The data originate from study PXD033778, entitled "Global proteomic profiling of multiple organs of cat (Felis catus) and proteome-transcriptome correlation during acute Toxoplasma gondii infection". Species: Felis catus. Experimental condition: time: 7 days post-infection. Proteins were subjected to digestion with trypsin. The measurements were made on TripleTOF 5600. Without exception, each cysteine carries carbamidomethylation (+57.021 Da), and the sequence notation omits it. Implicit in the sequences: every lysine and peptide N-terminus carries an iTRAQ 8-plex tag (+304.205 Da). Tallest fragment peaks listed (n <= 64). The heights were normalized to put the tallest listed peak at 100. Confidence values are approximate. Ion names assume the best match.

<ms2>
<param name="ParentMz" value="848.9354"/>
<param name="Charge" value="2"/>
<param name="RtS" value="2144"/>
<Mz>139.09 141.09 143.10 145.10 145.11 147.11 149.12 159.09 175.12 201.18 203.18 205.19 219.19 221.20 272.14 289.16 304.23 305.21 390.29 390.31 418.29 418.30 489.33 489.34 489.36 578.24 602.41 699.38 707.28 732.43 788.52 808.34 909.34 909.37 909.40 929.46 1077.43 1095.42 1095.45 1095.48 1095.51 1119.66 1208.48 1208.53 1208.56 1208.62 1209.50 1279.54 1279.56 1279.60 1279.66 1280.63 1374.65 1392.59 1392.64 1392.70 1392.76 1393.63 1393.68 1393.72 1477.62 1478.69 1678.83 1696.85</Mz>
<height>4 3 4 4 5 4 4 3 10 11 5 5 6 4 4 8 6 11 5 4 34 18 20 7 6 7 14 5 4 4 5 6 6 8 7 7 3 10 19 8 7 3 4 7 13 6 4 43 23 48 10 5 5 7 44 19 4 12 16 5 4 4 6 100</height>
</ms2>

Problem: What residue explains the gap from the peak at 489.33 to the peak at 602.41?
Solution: Taking the difference yields 113.08, in agreement with leucine or isoleucine (L/I), residue mass 113.08.

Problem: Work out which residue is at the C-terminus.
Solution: Residue: arginine (R).

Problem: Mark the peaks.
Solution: 175.12 [y1+ +R], 289.16 [y2+ +N], 578.24 [y4+ +CE], 707.28 [y5+ +E], 808.34 [y6+ +T], 909.37 [y7+ +T], 1095.45 [y8+ +W], 1208.53 [y9+ +I], 1279.56 [y10+ +A], 418.30 [b1+ +I], 489.33 [b2+ +A], 602.41 [b3+ +I], 1279.66 [b8+], 272.14 [y2-NH3+], 1077.43 [y8-H2O+], 390.31 [a1+], 1696.85 [parent+], 159.09 [immonium W], 305.21 [intact tag]

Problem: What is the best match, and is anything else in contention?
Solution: IAIWTTECENR, high